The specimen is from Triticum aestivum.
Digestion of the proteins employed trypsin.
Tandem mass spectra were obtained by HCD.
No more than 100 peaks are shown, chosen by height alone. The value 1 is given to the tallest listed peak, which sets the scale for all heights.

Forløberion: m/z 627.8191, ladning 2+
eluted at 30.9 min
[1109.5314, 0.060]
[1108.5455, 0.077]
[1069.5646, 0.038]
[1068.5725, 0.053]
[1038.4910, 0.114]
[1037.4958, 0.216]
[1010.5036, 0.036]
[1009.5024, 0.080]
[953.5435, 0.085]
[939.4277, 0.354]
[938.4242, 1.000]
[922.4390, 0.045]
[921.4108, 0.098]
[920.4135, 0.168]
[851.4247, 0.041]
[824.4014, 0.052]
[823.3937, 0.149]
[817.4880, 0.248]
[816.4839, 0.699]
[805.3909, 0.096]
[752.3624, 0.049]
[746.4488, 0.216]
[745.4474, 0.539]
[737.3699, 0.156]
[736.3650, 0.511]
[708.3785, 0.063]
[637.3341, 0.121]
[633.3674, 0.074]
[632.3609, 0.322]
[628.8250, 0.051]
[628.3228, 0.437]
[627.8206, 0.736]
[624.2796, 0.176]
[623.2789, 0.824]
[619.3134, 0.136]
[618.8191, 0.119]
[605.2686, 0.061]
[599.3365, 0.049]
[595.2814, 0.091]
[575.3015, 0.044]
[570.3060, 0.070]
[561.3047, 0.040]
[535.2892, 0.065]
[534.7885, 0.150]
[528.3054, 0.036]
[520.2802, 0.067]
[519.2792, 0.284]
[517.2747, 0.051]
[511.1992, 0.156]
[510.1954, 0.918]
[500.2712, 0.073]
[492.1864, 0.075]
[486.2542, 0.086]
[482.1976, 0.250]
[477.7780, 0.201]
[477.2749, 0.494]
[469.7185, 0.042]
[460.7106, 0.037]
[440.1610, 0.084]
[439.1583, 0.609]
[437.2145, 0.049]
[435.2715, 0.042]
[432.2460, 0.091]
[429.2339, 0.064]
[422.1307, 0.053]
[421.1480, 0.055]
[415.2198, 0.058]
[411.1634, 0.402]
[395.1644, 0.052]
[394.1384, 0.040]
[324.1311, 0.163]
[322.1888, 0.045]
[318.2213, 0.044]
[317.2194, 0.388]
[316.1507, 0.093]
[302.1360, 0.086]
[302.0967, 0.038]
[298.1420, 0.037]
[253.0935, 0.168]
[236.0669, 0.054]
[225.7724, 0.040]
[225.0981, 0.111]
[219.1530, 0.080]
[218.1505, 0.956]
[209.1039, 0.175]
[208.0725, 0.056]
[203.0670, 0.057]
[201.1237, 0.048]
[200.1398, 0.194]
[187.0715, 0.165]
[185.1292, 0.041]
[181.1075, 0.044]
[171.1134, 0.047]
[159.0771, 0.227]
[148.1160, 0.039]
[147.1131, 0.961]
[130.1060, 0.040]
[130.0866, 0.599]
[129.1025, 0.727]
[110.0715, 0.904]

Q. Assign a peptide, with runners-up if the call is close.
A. DADHALLSDVAK 99%

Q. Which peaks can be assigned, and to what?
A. 938.4242 = b9+, 147.1131 = y1+, 218.1505 = y2+, 510.1954 = b5+, 110.0715 = imm(H), 623.2789 = b6+, 627.8206 = prec++, 129.1025 = y1-H2O+, 816.4839 = y8+, 439.1583 = b4+, 130.0866 = y1-NH3+, 745.4474 = y7+, 736.3650 = b7+, 477.2749 = y9++, 628.3228 = prec++ isotope, 411.1634 = a4+, 317.2194 = y3+, 939.4277 = b9+ isotope, 632.3609 = y6+, 519.2792 = y5+, 482.1976 = a5+, 817.4880 = y8+ isotope, 159.0771 = a2+, 746.4488 = y7+ isotope, 1037.4958 = b10+, 477.7780 = y9++ isotope, 200.1398 = y2-H2O+, 624.2796 = b6+ isotope, 209.1039 = internal HA, 920.4135 = b9-H2O+, 253.0935 = internal DH, 187.0715 = b2+, 324.1311 = internal ADH, 511.1992 = b5+ isotope, 737.3699 = b7+ isotope, 534.7885 = y10++, 823.3937 = b8+, 619.3134 = prec-NH3++, 618.8191 = prec-H2O++, 1038.4910 = b10+ isotope, 225.0981 = internal DH-CO, 921.4108 = b9-H2O+ isotope, 805.3909 = b8-H2O+, 316.1507 = internal LSD, 432.2460 = y4+, 595.2814 = a6+, 302.1360 = internal SDV, 953.5435 = y9+, 440.1610 = b4+ isotope, 1009.5024 = a10+, 219.1530 = y2+ isotope, 492.1864 = b5-H2O+, 633.3674 = y6+ isotope, 570.3060 = y11++, 520.2802 = y5+ isotope, 535.2892 = y10++ isotope, 429.2339 = internal LLSD, 605.2686 = b6-H2O+, 415.2198 = y4-NH3+, 203.0670 = internal SD, 421.1480 = b4-H2O+, 1068.5725 = y10+, 824.4014 = b8+ isotope, 628.8250 = prec++ 2nd isotope, 437.2145 = internal DHAL, 201.1237 = y2-NH3+, 171.1134 = internal VA, 322.1888 = internal HAL, 181.1075 = internal HA-CO, 318.2213 = y3+ isotope, 469.7185 = b9++, 435.2715 = internal HALL, 185.1292 = internal AL, 561.3047 = y11-H2O++, 130.1060 = y1-H2O+ isotope, 148.1160 = y1+ isotope, 302.0967 = b3+, 298.1420 = internal LSD-H2O, 460.7106 = b9-H2O++, 1010.5036 = a10+ isotope